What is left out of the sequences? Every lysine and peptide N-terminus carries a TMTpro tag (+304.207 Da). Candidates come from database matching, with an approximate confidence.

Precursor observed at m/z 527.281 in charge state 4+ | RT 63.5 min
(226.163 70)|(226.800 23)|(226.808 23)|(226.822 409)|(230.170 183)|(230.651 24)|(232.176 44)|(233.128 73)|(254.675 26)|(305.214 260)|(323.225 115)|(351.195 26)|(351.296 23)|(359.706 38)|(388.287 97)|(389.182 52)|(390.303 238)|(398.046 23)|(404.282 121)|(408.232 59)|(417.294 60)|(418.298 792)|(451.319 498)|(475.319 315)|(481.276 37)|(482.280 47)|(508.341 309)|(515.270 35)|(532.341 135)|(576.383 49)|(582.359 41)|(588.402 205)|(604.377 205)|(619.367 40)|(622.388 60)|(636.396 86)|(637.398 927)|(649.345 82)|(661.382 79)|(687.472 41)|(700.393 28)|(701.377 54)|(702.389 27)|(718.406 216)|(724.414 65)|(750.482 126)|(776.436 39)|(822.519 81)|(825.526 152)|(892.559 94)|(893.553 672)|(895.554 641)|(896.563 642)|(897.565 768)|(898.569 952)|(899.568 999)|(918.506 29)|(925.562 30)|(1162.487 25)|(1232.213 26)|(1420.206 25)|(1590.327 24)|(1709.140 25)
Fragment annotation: 226.163 y1^2, 254.675 y2^2, 305.214 whole tag, 389.182 int(PYQ), 390.303 a1, 418.298 b1, 451.319 y1, 508.341 y2, 532.341 b2, 619.367 y3-18, 661.382 b3, 700.393 b4-18, 701.377 b4-17, 718.406 b4, 724.414 y4
Interpretation: INEGPYQFESEGK [firm]
Modifications: only the fixed ones
Calculated monoisotopic mass: 2105.0926 Da
Bonds covered: 7 of 12
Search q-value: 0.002

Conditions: For digestion, trypsin was used. Measured on Orbitrap Fusion Lumos.